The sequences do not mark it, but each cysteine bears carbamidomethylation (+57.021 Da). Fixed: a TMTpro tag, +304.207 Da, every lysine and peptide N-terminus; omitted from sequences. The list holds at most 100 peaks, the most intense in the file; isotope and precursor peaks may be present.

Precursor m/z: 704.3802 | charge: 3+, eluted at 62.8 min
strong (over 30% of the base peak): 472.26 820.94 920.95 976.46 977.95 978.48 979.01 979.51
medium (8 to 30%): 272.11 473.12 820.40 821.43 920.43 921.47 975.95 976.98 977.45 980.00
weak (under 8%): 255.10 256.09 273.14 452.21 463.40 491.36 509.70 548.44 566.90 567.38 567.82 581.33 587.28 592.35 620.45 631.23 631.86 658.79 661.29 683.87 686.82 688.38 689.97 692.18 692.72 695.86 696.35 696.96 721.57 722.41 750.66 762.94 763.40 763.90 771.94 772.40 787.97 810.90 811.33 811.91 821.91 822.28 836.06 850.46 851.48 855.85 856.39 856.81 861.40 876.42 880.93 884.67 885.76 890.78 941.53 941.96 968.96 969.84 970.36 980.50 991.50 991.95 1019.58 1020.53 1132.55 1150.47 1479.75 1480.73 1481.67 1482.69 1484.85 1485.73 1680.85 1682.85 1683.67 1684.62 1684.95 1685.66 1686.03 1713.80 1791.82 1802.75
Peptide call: WTEEEIKDAEPR, confident
Matched intensity: 36% | Cleavages seen: 9 of 11 | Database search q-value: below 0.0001 | Stretches of unproven order: I6-K7, A9-E10
Interpreted peaks:
272.11,y2
472.26,y4
566.90,y7^2
631.86,y8^2
695.86,y9^2
491.36,b1
592.35,b2
850.46,b4
763.40,b7^2
820.94,b8^2
920.95,b10^2
968.96,b11^2
255.10,y2-NH3
463.40,a1
473.12,y4+i

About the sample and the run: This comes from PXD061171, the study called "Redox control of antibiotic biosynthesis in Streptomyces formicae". Derived from Streptomyces formicae. The sample: material: whole-cell biomass; medium: SFM agar; time: 5 days growth. The proteins were cleaved with trypsin. MS/MS on Orbitrap Eclipse, fragmentation by CID. Expect fragment mass errors of up to 0.5 m/z.